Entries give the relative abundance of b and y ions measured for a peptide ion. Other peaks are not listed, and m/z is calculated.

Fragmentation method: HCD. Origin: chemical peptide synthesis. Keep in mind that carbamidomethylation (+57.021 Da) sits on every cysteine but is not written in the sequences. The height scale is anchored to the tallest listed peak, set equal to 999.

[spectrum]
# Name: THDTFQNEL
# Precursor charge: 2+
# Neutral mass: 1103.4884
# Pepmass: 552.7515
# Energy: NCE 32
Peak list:
Mz = 132.102 | i = 565 | annotation = y1 / Mz = 239.114 | i = 843 | annotation = b2 / Mz = 261.145 | i = 34 | annotation = y2 / Mz = 301.632 | i = 55 | annotation = b5++ / Mz = 354.141 | i = 646 | annotation = b3 / Mz = 365.661 | i = 97 | annotation = b6++ / Mz = 375.187 | i = 59 | annotation = y3 / Mz = 422.683 | i = 98 | annotation = b7++ / Mz = 455.188 | i = 884 | annotation = b4 / Mz = 487.204 | i = 109 | annotation = b8++ /
Mz = 602.257 | i = 999 | annotation = b5 / Mz = 730.315 | i = 931 | annotation = b6 / Mz = 844.358 | i = 543 | annotation = b7 / Mz = 973.401 | i = 240 | annotation = b8

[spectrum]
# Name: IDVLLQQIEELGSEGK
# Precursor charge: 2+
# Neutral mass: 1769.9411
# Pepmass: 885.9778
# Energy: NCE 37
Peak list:
Mz = 147.113 | i = 33 | annotation = y1 / Mz = 204.134 | i = 205 | annotation = y2 / Mz = 229.118 | i = 506 | annotation = b2 / Mz = 328.187 | i = 999 | annotation = b3 / Mz = 333.177 | i = 90 | annotation = y3 / Mz = 420.209 | i = 146 | annotation = y4 / Mz = 441.271 | i = 223 | annotation = b4 / Mz = 477.230 | i = 384 | annotation = y5 / Mz = 481.245 | i = 27 | annotation = y9++ / Mz = 554.355 | i = 32 | annotation = b5 /
Mz = 590.314 | i = 249 | annotation = y6 / Mz = 682.413 | i = 14 | annotation = b6 / Mz = 719.357 | i = 140 | annotation = y7 / Mz = 810.472 | i = 16 | annotation = b7 / Mz = 848.400 | i = 150 | annotation = y8 / Mz = 923.556 | i = 3 | annotation = b8 / Mz = 961.484 | i = 113 | annotation = y9 / Mz = 1089.542 | i = 57 | annotation = y10 / Mz = 1217.601 | i = 52 | annotation = y11 / Mz = 1330.685 | i = 54 | annotation = y12 /
Mz = 1443.769 | i = 15 | annotation = y13 / Mz = 1542.837 | i = 2 | annotation = y14

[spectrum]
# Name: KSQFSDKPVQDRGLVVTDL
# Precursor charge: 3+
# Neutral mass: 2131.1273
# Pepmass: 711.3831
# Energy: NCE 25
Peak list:
Mz = 132.102 | i = 288 | annotation = y1 / Mz = 216.134 | i = 31 | annotation = b2 / Mz = 247.129 | i = 656 | annotation = y2 / Mz = 344.193 | i = 22 | annotation = b3 / Mz = 348.177 | i = 360 | annotation = y3 / Mz = 447.245 | i = 97 | annotation = y4 / Mz = 459.738 | i = 16 | annotation = b8++ / Mz = 491.261 | i = 32 | annotation = b4 / Mz = 509.272 | i = 57 | annotation = b9++ / Mz = 546.313 | i = 24 | annotation = y5 /
Mz = 573.301 | i = 17 | annotation = b10++ / Mz = 578.293 | i = 20 | annotation = b5 / Mz = 630.815 | i = 48 | annotation = b11++ / Mz = 656.367 | i = 41 | annotation = y12++ / Mz = 693.320 | i = 128 | annotation = b6 / Mz = 708.865 | i = 29 | annotation = b12++ / Mz = 720.414 | i = 27 | annotation = y13++ / Mz = 737.376 | i = 13 | annotation = b13++ / Mz = 793.918 | i = 181 | annotation = b14++ / Mz = 821.415 | i = 127 | annotation = b7 /
Mz = 843.452 | i = 597 | annotation = b15++ / Mz = 872.520 | i = 28 | annotation = y8 / Mz = 892.986 | i = 999 | annotation = b16++ / Mz = 894.978 | i = 40 | annotation = y16++ / Mz = 943.510 | i = 401 | annotation = b17++ / Mz = 959.007 | i = 28 | annotation = y17++ / Mz = 987.547 | i = 29 | annotation = y9 / Mz = 1001.024 | i = 525 | annotation = b18++ / Mz = 1002.523 | i = 232 | annotation = y18++ / Mz = 1115.605 | i = 43 | annotation = y10 /
Mz = 1311.727 | i = 17 | annotation = y12

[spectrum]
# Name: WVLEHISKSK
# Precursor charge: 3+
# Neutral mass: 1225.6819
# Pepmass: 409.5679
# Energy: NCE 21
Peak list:
Mz = 147.113 | i = 13 | annotation = y1 / Mz = 234.145 | i = 9 | annotation = y2 / Mz = 281.682 | i = 14 | annotation = y5++ / Mz = 286.155 | i = 114 | annotation = b2 / Mz = 333.174 | i = 12 | annotation = b5++ / Mz = 350.211 | i = 85 | annotation = y6++ / Mz = 389.716 | i = 9 | annotation = b6++ / Mz = 399.239 | i = 12 | annotation = b3 / Mz = 414.732 | i = 55 | annotation = y7++ / Mz = 449.272 | i = 116 | annotation = y4 /
Mz = 471.274 | i = 999 | annotation = y8++ / Mz = 520.809 | i = 845 | annotation = y9++ / Mz = 540.795 | i = 25 | annotation = b9++ / Mz = 562.356 | i = 70 | annotation = y5 / Mz = 665.341 | i = 14 | annotation = b5 / Mz = 699.415 | i = 33 | annotation = y6 / Mz = 828.457 | i = 10 | annotation = y7

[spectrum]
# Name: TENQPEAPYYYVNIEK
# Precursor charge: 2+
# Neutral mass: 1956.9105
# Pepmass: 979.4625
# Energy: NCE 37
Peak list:
Mz = 147.113 | i = 108 | annotation = y1 / Mz = 231.098 | i = 999 | annotation = b2 / Mz = 276.155 | i = 238 | annotation = y2 / Mz = 345.140 | i = 481 | annotation = b3 / Mz = 389.239 | i = 119 | annotation = y3 / Mz = 473.199 | i = 148 | annotation = b4 / Mz = 503.282 | i = 530 | annotation = y4 / Mz = 602.351 | i = 352 | annotation = y5 / Mz = 765.414 | i = 338 | annotation = y6 / Mz = 928.477 | i = 234 | annotation = y7 /
Mz = 1091.541 | i = 117 | annotation = y8 / Mz = 1188.594 | i = 495 | annotation = y9 / Mz = 1259.631 | i = 134 | annotation = y10 / Mz = 1485.726 | i = 174 | annotation = y12

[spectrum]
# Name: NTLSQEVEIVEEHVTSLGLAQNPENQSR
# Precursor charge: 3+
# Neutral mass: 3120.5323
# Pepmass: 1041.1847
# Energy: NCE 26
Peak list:
Mz = 175.119 | i = 90 | annotation = y1 / Mz = 216.098 | i = 974 | annotation = b2 / Mz = 262.151 | i = 91 | annotation = y2 / Mz = 329.182 | i = 515 | annotation = b3 / Mz = 390.210 | i = 53 | annotation = y3 / Mz = 416.214 | i = 272 | annotation = b4 / Mz = 504.252 | i = 147 | annotation = y4 / Mz = 544.273 | i = 43 | annotation = b5 / Mz = 673.315 | i = 262 | annotation = b6 / Mz = 707.358 | i = 42 | annotation = y13++ /
Mz = 730.348 | i = 999 | annotation = y6 / Mz = 757.882 | i = 53 | annotation = y14++ / Mz = 772.384 | i = 60 | annotation = b7 / Mz = 844.391 | i = 657 | annotation = y7 / Mz = 854.923 | i = 50 | annotation = b15++ / Mz = 875.945 | i = 66 | annotation = y16++ / Mz = 901.426 | i = 86 | annotation = b8 / Mz = 972.449 | i = 539 | annotation = y8 / Mz = 1004.988 | i = 198 | annotation = y18++ / Mz = 1014.510 | i = 139 | annotation = b9 /
Mz = 1043.486 | i = 577 | annotation = y9 / Mz = 1054.522 | i = 281 | annotation = y19++ / Mz = 1111.064 | i = 233 | annotation = y20++ / Mz = 1156.571 | i = 173 | annotation = y10 / Mz = 1196.603 | i = 61 | annotation = b22++ / Mz = 1213.592 | i = 600 | annotation = y11 / Mz = 1225.120 | i = 390 | annotation = y22++ / Mz = 1289.641 | i = 340 | annotation = y23++ / Mz = 1326.676 | i = 83 | annotation = y12 / Mz = 1353.670 | i = 351 | annotation = y24++ /
Mz = 1397.186 | i = 825 | annotation = y25++ / Mz = 1413.708 | i = 160 | annotation = y13 / Mz = 1453.728 | i = 344 | annotation = y26++ / Mz = 1514.756 | i = 271 | annotation = y14

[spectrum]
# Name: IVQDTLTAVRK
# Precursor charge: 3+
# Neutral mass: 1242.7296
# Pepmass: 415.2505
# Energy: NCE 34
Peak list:
Mz = 147.113 | i = 44 | annotation = y1 / Mz = 201.645 | i = 3 | annotation = y3++ / Mz = 213.160 | i = 156 | annotation = b2 / Mz = 237.163 | i = 27 | annotation = y4++ / Mz = 287.687 | i = 72 | annotation = y5++ / Mz = 303.214 | i = 115 | annotation = y2 / Mz = 341.218 | i = 47 | annotation = b3 / Mz = 344.229 | i = 49 | annotation = y6++ / Mz = 394.753 | i = 32 | annotation = y7++ / Mz = 402.282 | i = 204 | annotation = y3 /
Mz = 452.267 | i = 37 | annotation = y8++ / Mz = 456.245 | i = 21 | annotation = b4 / Mz = 473.319 | i = 549 | annotation = y4 / Mz = 516.296 | i = 68 | annotation = y9++ / Mz = 565.830 | i = 32 | annotation = y10++ / Mz = 574.367 | i = 999 | annotation = y5 / Mz = 687.451 | i = 224 | annotation = y6 / Mz = 788.499 | i = 255 | annotation = y7 / Mz = 903.526 | i = 324 | annotation = y8 / Mz = 1031.584 | i = 27 | annotation = y9

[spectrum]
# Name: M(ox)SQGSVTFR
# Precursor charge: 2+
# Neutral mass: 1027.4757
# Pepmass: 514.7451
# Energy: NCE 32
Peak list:
Mz = 175.119 | i = 112 | annotation = y1 / Mz = 235.075 | i = 186 | annotation = b2 / Mz = 322.187 | i = 113 | annotation = y2 / Mz = 363.133 | i = 115 | annotation = b3 / Mz = 397.711 | i = 14 | annotation = y7++ / Mz = 420.155 | i = 15 | annotation = b4 / Mz = 423.235 | i = 322 | annotation = y3 / Mz = 522.303 | i = 195 | annotation = y4 / Mz = 609.336 | i = 286 | annotation = y5 / Mz = 666.357 | i = 999 | annotation = y6 /
Mz = 794.416 | i = 469 | annotation = y7 / Mz = 881.448 | i = 329 | annotation = y8

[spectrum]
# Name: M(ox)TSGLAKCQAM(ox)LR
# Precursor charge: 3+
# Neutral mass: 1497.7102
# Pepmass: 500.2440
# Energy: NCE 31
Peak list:
Mz = 175.119 | i = 192 | annotation = y1 / Mz = 249.090 | i = 277 | annotation = b2 / Mz = 288.203 | i = 63 | annotation = y2 / Mz = 336.122 | i = 31 | annotation = b3 / Mz = 397.686 | i = 84 | annotation = y6++ / Mz = 435.238 | i = 100 | annotation = y3 / Mz = 461.733 | i = 331 | annotation = y7++ / Mz = 497.252 | i = 613 | annotation = y8++ / Mz = 506.276 | i = 240 | annotation = y4 / Mz = 553.794 | i = 206 | annotation = y9++ /
Mz = 582.305 | i = 602 | annotation = y10++ / Mz = 625.821 | i = 999 | annotation = y11++ / Mz = 634.334 | i = 201 | annotation = y5 / Mz = 676.345 | i = 261 | annotation = y12++ / Mz = 794.365 | i = 369 | annotation = y6 / Mz = 922.460 | i = 115 | annotation = y7 / Mz = 993.497 | i = 53 | annotation = y8

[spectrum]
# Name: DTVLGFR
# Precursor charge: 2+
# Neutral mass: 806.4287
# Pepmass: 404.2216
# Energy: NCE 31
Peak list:
Mz = 175.119 | i = 203 | annotation = y1 / Mz = 217.082 | i = 224 | annotation = b2 / Mz = 246.650 | i = 7 | annotation = y4++ / Mz = 316.150 | i = 26 | annotation = b3 / Mz = 322.187 | i = 38 | annotation = y2 / Mz = 379.209 | i = 606 | annotation = y3 / Mz = 486.256 | i = 9 | annotation = b5 / Mz = 492.293 | i = 999 | annotation = y4 / Mz = 591.361 | i = 500 | annotation = y5 / Mz = 692.409 | i = 9 | annotation = y6

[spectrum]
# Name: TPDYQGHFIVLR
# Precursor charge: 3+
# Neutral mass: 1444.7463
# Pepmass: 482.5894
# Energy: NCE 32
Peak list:
Mz = 175.119 | i = 270 | annotation = y1 / Mz = 199.108 | i = 126 | annotation = b2 / Mz = 288.203 | i = 152 | annotation = y2 / Mz = 314.135 | i = 52 | annotation = b3 / Mz = 324.216 | i = 24 | annotation = y5++ / Mz = 387.271 | i = 496 | annotation = y3 / Mz = 392.745 | i = 205 | annotation = y6++ / Mz = 400.172 | i = 75 | annotation = b7++ / Mz = 421.256 | i = 171 | annotation = y7++ / Mz = 473.706 | i = 22 | annotation = b8++ /
Mz = 477.198 | i = 11 | annotation = b4 / Mz = 485.285 | i = 157 | annotation = y8++ / Mz = 500.355 | i = 674 | annotation = y4 / Mz = 566.817 | i = 537 | annotation = y9++ / Mz = 624.330 | i = 999 | annotation = y10++ / Mz = 647.424 | i = 907 | annotation = y5 / Mz = 662.278 | i = 25 | annotation = b6 / Mz = 672.857 | i = 359 | annotation = y11++ / Mz = 784.483 | i = 190 | annotation = y6 / Mz = 799.337 | i = 32 | annotation = b7 /
Mz = 841.504 | i = 588 | annotation = y7 / Mz = 969.563 | i = 161 | annotation = y8 / Mz = 1132.626 | i = 40 | annotation = y9 / Mz = 1247.653 | i = 28 | annotation = y10

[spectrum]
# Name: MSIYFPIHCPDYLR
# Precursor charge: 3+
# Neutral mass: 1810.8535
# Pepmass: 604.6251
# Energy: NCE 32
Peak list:
Mz = 175.119 | i = 244 | annotation = y1 / Mz = 219.080 | i = 263 | annotation = b2 / Mz = 288.203 | i = 50 | annotation = y2 / Mz = 332.164 | i = 53 | annotation = b3 / Mz = 451.266 | i = 217 | annotation = y3 / Mz = 480.721 | i = 556 | annotation = y7++ / Mz = 537.263 | i = 89 | annotation = y8++ / Mz = 585.790 | i = 999 | annotation = y9++ / Mz = 659.324 | i = 629 | annotation = y10++ / Mz = 663.346 | i = 435 | annotation = y5 /
Mz = 740.856 | i = 270 | annotation = y11++ / Mz = 797.398 | i = 128 | annotation = y12++ / Mz = 823.377 | i = 452 | annotation = y6 / Mz = 840.914 | i = 252 | annotation = y13++ / Mz = 960.436 | i = 437 | annotation = y7 / Mz = 1073.520 | i = 102 | annotation = y8 / Mz = 1170.572 | i = 542 | annotation = y9 / Mz = 1317.641 | i = 58 | annotation = y10

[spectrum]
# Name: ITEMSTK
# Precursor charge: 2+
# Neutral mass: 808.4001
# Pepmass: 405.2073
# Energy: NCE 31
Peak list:
Mz = 147.113 | i = 425 | annotation = y1 / Mz = 215.139 | i = 126 | annotation = b2 / Mz = 248.160 | i = 146 | annotation = y2 / Mz = 335.193 | i = 271 | annotation = y3 / Mz = 466.233 | i = 247 | annotation = y4 / Mz = 595.276 | i = 535 | annotation = y5 / Mz = 696.323 | i = 999 | annotation = y6